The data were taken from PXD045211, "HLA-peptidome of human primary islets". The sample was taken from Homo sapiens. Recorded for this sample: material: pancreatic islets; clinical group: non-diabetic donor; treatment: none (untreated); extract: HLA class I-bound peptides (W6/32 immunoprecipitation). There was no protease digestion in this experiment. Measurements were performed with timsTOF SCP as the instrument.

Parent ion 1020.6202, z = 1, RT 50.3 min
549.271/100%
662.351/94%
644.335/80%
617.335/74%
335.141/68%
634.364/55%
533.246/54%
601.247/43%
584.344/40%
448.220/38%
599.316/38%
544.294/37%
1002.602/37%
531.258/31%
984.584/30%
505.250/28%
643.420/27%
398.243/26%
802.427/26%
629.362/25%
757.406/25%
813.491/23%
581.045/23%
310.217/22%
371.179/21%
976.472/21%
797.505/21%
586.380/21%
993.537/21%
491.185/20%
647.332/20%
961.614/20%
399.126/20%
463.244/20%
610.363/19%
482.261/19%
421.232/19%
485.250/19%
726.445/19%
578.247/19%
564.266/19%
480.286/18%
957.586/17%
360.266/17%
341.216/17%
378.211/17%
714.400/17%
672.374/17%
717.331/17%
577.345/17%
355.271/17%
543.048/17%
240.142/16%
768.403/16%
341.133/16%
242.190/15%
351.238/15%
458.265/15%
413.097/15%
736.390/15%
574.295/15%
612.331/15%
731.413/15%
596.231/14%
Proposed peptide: TLYGNLLKV
Confidence in the match: very strong, 99%
Molecular formula: C48H81N11O13 | Calculated mass: 1019.6015 Da | Bonds covered: 4 of 8 | Protein: Cytosolic purine 5'-nucleotidase (NT5C2, P49902) | Position in protein: 104-112 | Organism: Homo sapiens | Precursor neutral mass: 1019.613 Da
Assigned peaks: b5 at 549.271 | b6 at 662.351 | b6-H2O at 644.335 | int(YGN) at 335.141 | a6 at 634.364 | int(LYGN) at 448.220 | parent-H2O at 1002.602 | b5-H2O at 531.258 | y6 at 643.420 | int(GNLL) at 398.243 | b7-H2O at 757.406 | y5 at 586.380 | int(NLL) at 341.216 | b3 at 378.211 | int(LLK) at 355.271